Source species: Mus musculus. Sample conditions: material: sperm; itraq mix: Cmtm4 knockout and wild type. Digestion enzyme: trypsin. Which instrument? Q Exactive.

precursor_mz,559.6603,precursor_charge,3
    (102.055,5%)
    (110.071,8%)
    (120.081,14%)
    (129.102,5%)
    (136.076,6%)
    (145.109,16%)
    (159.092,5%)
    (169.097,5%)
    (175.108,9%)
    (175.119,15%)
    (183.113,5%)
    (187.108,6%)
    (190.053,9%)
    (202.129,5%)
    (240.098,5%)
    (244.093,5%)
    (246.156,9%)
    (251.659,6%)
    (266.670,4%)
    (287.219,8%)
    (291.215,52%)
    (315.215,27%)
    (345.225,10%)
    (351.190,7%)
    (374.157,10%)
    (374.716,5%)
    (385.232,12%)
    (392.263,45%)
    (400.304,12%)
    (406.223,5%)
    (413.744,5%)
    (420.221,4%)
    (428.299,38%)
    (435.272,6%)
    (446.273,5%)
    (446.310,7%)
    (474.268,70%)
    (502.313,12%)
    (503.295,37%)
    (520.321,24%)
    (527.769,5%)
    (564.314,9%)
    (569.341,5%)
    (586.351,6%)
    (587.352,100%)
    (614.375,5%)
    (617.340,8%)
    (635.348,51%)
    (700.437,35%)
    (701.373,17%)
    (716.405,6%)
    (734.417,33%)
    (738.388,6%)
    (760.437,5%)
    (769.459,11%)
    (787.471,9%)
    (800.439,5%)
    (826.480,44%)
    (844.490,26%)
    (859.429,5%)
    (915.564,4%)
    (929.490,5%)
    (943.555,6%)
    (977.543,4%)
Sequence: [iTRAQ4plex]-TVELLSGVVDQTK[iTRAQ4plex]
Estimated confidence: firm
Also possible: none close
Elemental formula: C68[13C]6H129N17[15N]2O24; Precursor error: -0.5 ppm; Intensity explained: 67%; Bonds covered: 12 of 12; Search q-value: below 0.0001; Organism: Mus musculus; Precursor neutral mass: 1675.959 Da; Stretches of unproven order: none
Annotation: 102.055 [imm E], 145.109 [whole tag], 244.093 [int(DQ)], 246.156 [b1], 251.659 [y3-H2O²⁺], 291.215 [y1], 345.225 [b2], 392.263 [y2], 446.273 [a3], 474.268 [b3], 502.313 [y3-H2O], 503.295 [y3-NH3], 520.321 [y3], 569.341 [b4-H2O], 587.352 [b4], 617.340 [y4-H2O], 635.348 [y4], 700.437 [b5], 734.417 [y5], 769.459 [b6-H2O], 787.471 [b6], 826.480 [b7-H2O], 844.490 [b7], 915.564 [a8], 943.555 [b8], 977.543 [y8]